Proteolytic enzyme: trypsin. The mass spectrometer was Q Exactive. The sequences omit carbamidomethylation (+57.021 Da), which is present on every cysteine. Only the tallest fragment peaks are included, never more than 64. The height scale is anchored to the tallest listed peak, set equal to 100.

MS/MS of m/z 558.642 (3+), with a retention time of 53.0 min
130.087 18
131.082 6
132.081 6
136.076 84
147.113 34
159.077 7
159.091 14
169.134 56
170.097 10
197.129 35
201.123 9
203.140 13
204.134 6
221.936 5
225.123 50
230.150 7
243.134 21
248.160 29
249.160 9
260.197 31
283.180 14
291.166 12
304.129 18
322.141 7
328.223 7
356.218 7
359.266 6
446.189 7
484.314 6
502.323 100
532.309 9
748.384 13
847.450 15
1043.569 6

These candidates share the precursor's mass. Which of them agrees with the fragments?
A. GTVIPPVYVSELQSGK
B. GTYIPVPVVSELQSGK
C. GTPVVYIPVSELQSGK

B: GTYIPVPVVSELQSGK.

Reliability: secure
Peak identities:
- y1-NH3, 130.087
- a2, 131.082
- imm Y, 136.076
- y1, 147.113
- b2, 159.077
- y2, 204.134
- y3, 291.166
- b3-H2O, 304.129
- b3, 322.141
- y5, 532.309
- y7, 748.384
- y8, 847.450
- y10, 1043.569